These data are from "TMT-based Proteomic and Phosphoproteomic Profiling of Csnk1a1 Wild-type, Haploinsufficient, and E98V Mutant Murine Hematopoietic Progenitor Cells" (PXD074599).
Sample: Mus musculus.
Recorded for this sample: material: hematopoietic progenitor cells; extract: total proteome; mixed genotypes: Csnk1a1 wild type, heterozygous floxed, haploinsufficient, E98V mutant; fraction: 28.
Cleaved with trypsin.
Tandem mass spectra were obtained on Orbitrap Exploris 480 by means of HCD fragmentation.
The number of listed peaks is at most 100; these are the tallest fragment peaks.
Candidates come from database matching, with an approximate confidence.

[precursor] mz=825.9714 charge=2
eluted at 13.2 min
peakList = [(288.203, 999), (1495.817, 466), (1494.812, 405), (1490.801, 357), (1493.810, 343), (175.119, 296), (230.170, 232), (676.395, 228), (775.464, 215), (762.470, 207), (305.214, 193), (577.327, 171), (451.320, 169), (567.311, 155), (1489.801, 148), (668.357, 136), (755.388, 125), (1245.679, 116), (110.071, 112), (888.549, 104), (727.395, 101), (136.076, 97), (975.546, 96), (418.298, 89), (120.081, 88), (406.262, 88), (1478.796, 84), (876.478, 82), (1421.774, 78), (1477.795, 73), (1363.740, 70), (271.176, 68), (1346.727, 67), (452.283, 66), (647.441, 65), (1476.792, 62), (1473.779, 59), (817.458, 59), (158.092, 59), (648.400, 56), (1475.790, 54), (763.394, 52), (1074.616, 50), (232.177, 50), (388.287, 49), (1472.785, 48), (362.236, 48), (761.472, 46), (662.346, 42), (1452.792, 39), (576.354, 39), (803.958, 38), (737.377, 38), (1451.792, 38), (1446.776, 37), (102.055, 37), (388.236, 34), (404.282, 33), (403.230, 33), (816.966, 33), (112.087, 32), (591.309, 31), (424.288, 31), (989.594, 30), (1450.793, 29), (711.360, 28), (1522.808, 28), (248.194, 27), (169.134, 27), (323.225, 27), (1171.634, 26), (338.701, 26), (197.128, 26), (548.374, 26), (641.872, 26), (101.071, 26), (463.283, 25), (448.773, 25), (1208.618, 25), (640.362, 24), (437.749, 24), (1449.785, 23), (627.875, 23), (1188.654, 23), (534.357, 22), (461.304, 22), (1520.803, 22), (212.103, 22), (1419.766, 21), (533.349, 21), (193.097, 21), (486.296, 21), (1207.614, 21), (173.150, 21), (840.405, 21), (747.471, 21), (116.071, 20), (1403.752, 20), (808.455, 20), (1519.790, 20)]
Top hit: (+304.21)-TGNVVLTASTDLR
How sure: 0.99
Elemental formula: C64[13C]7H124N18[15N]2O24; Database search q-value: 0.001; Protein: Arrestin domain-containing protein 1 (Arrdc1, Q99KN1); Position in protein: 163-175; Species: Mus musculus; Precursor neutral mass: 1649.928 Da
Peak annotations:
175.12,y(1)
288.20,y(2)
403.23,y(3)
591.31,y(5)
662.35,y(6)
763.39,y(7)
876.48,y(8)
975.55,y(9)
1074.62,y(10)
1188.65,y(11)
1245.68,y(12)
406.26,b(1)
463.28,b(2)
577.33,b(3)
676.40,b(4)
775.46,b(5)
888.55,b(6)
989.59,b(7)
1363.74,b(11)
158.09,y(1)-NH3
271.18,y(2)-NH3
1171.63,y(11)-NH3
648.40,a(4)
747.47,a(5)
816.97,precursor-H2O^2
817.46,precursor-NH3^2
112.09,immonium R-NH3
305.21,intact tag